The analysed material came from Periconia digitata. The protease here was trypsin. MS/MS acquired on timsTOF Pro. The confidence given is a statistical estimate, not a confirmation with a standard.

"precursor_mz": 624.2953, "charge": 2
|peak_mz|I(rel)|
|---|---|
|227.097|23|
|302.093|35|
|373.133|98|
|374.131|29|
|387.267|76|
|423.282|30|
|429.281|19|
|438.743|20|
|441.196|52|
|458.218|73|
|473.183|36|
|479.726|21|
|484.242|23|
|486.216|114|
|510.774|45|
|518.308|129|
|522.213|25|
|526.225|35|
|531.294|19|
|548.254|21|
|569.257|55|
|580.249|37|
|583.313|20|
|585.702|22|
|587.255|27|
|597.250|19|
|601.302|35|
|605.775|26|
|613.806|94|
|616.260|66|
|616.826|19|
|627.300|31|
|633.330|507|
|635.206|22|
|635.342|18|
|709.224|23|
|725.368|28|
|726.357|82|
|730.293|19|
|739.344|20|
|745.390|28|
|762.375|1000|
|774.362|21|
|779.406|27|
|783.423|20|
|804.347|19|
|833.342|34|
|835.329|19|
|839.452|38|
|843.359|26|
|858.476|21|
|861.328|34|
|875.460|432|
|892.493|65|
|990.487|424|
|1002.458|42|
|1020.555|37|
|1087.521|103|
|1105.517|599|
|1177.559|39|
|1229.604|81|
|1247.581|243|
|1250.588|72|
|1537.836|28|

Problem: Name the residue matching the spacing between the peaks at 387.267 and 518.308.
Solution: A difference of 131.041 is observed; it matches methionine (M), residue mass 131.040.

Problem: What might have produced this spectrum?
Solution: AADDLEDMLVR
Match probability: 99%

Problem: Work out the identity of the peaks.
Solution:
373.133,b4
387.267,y3
458.218,a5
473.183,int DDLE
486.216,b5
518.308,y4
597.250,b6-H2O
633.330,y5
730.293,b7
762.375,y6
861.328,b8
875.460,y7
990.487,y8
1105.517,y9
1247.581,parent

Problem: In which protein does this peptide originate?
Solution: Nucleoporin Nup159/Nup146 N-terminal domain-containing protein (PDIGIT_LOCUS11973, A0A9W4UQA7), residues 1423 to 1433.

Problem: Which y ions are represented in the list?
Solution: y3, y4, y5, y6, y7, y8 and y9.

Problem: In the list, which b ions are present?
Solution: b4, b5, b7 and b8.

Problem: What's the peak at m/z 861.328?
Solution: Peak at m/z 861.328, assigned b8: the first 8 residues (AADDLEDM), charge 1+.